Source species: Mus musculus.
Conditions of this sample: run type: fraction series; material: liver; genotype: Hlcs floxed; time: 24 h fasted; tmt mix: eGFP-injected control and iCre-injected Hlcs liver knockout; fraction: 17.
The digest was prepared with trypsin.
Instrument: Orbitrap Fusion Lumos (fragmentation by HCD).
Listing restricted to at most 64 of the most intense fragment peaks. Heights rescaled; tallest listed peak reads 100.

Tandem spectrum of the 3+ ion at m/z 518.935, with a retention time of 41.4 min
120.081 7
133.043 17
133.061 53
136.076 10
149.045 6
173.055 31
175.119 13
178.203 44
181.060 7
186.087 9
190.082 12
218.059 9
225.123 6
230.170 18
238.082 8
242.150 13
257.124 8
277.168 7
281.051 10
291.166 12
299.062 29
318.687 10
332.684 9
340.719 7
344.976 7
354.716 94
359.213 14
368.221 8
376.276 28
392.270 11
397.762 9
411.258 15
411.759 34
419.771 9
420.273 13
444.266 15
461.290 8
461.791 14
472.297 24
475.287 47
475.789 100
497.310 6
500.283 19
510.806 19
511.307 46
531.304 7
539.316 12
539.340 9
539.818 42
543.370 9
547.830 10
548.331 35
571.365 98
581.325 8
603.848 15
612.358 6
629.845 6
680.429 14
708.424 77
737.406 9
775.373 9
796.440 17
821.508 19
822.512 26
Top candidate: [TMT6plex]-EIVHLQAGQC[Carbamidomethyl]GN
Probability correct: 50%
Next best: [TMT6plex]-EIVHIQAGQC[Carbamidomethyl]GN (50%)
I/L variants: identical fragment masses.
Marked peaks, taking the likeliest candidate: 571.365 (b3), 354.716 (b4++), 708.424 (b4), 133.061 (y1), 475.287 (b6++), 173.055 (y2-NH3), 472.297 (b2), 821.508 (b5), 510.806 (b7++), 230.170 (whole tag), 133.043 (C(cam) immonium), 411.258 (b5++), 680.429 (a4), 359.213 (b1), 190.082 (y2), 539.316 (b8++), 543.370 (a3), 257.124 (int(QAG))